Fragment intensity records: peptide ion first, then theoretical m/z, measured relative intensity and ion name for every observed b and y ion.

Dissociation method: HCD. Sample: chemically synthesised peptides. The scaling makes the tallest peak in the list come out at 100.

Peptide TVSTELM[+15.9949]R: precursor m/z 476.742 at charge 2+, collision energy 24
175.1190 3 y1
201.1234 38 b2
288.1554 4 b3
376.6840 4 y6²⁺
435.2384 5 y3
564.2810 17 y4
665.3287 9 y5
752.3607 100 y6

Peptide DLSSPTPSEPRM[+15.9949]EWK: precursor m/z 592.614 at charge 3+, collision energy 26
229.1183 37 b2
316.1503 10 b3
333.1921 9 y2
431.7156 5 y6²⁺
588.2793 38 y9²⁺
638.8032 9 y10²⁺
687.3295 76 y11²⁺
730.8456 36 y12²⁺
765.3712 8 y5
774.3616 100 y13²⁺
862.4240 5 y6
1175.5514 12 y9

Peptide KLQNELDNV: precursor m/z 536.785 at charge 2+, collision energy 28
118.0863 24 y1
232.1292 31 y2
242.1863 12 b2
307.1689 9 b5²⁺
347.1561 7 y3
363.7109 2 b6²⁺
370.2449 35 b3
421.2243 5 b7²⁺
460.2402 3 y4
478.2458 2 b8²⁺
484.2878 9 b4
613.3304 65 b5
703.3257 2 y6
726.4145 51 b6
841.4414 100 b7
955.4843 53 b8

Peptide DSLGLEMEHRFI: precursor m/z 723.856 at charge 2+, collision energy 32
132.1019 16 y1
203.0663 26 b2
316.1503 13 b3
373.1718 59 b4
435.2714 19 y3
486.2558 16 b5
566.2844 47 y9²⁺
572.3303 44 y4
584.7744 15 b10²⁺
615.2985 9 b6
622.8264 36 y10²⁺
658.3086 11 b11²⁺
666.3425 36 y11²⁺
701.3729 36 y5
832.4134 62 y6
961.4560 100 y7
1074.5400 25 y8
1131.5615 83 y9

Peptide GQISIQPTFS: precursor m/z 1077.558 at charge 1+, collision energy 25
186.0873 17 b2
253.1183 5 y2
299.1714 23 b3
354.1660 4 y3
386.2034 22 b4
451.2187 100 y4
499.2875 27 b5
579.2773 65 y5
627.3461 53 b6
692.3614 4 y6
724.3988 5 b7
779.3934 5 y7
825.4465 7 b8
892.4775 5 y8
972.5149 18 b9

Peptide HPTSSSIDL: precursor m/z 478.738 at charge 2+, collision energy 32
132.1019 78 y1
235.1190 100 b2
247.1288 69 y2
336.1666 4 b3
423.1987 4 b4
510.2307 7 b5
597.2627 56 b6
621.3090 1 y6
710.3468 19 b7
825.3737 30 b8

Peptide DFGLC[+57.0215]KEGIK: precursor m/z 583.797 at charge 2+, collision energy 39
147.1128 100 y1
260.1969 21 y2
263.1026 74 b2
317.2183 36 y3
320.1241 80 b3
367.6969 14 y6²⁺
424.2390 8 y7²⁺
433.2082 7 b4
446.2609 45 y4
452.7497 31 y8²⁺
526.2839 18 y9²⁺
574.3559 34 y5
734.3865 83 y6
847.4706 17 y7
904.4921 79 y8
907.3978 11 b8

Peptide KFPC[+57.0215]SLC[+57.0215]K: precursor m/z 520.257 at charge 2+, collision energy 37
147.1128 10 y1
276.1707 12 b2
307.1435 35 y2
367.1887 1 b6²⁺
382.6751 30 y6²⁺
420.2275 10 y3
456.2093 2 y7²⁺
507.2596 25 y4
620.2861 1 b5
667.2902 26 y5
733.3702 1 b6
764.3430 100 y6
893.4008 2 b7
911.4114 13 y7

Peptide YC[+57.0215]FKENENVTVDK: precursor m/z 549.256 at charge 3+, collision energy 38
147.1128 63 y1
262.1397 100 y2
324.1013 36 b2
361.2082 42 y3
462.2558 64 y4
561.3243 23 y5
588.2988 16 y10²⁺
675.3672 9 y6
728.3073 19 b5
918.4527 10 y8
1047.4952 7 y9

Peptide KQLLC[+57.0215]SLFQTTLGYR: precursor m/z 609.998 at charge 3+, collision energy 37
175.1190 25 y1
257.1608 6 b2
322.1834 1 b5²⁺
338.1823 6 y2
370.2449 17 b3
395.2037 61 y3
422.2415 5 b7²⁺
483.3289 20 b4
508.2878 51 y4
593.3168 1 y10²⁺
609.3355 64 y5
610.3288 21 b10²⁺
643.3596 12 b5
710.3832 100 y6
730.3916 43 b6
827.4371 1 b14²⁺
838.4418 59 y7
843.4757 48 b7
985.5101 37 y8
990.5441 11 b8
1098.5942 1 y9
1118.6027 4 b9
1185.6262 2 y10

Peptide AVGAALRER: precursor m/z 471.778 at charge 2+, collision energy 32
171.1128 38 b2
175.1190 100 y1
228.1343 27 b3
304.1616 7 y2
322.6956 6 y5²⁺
386.7249 34 y7²⁺
436.2591 30 y8²⁺
573.3467 7 y4
639.3937 8 b7
644.3839 9 y5
715.4210 9 y6
768.4363 34 b8
772.4424 40 y7

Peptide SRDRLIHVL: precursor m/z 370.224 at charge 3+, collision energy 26
132.1019 8 y1
180.0873 1 b3²⁺
231.1703 3 y2
244.1404 1 b2
258.1379 2 b4²⁺
297.7023 1 y5²⁺
314.6799 1 b5²⁺
359.1674 1 b3
368.2292 1 y3
371.2219 6 b6²⁺
375.7529 1 y6²⁺
433.2664 1 y7²⁺
439.7514 100 b7²⁺
481.3133 1 y4
489.2856 12 b8²⁺
515.2685 1 b4
594.3973 1 y5
741.4366 1 b6
878.4955 1 b7

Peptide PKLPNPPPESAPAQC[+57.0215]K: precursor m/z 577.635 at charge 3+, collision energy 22
147.1128 4 y1
226.1550 7 b2
302.1496 40 y5²⁺
324.1974 24 b6²⁺
337.6682 7 y6²⁺
339.2391 8 b3
372.7238 35 b7²⁺
381.1842 4 y7²⁺
421.2502 4 b8²⁺
485.7715 24 b9²⁺
494.2318 4 y9²⁺
506.2391 3 y4
529.2875 16 b10²⁺
542.7582 26 y10²⁺
550.3348 31 b5
564.8060 67 b11²⁺
591.2846 100 y11²⁺
603.2919 74 y5
647.3875 18 b6
674.3290 9 y6
696.8325 7 y13²⁺
753.3745 11 y14²⁺
761.3610 21 y7
817.4219 3 y15²⁺
890.4036 7 y8
970.5356 6 b9
987.4564 32 y9
1084.5092 10 y10
1128.6047 10 b11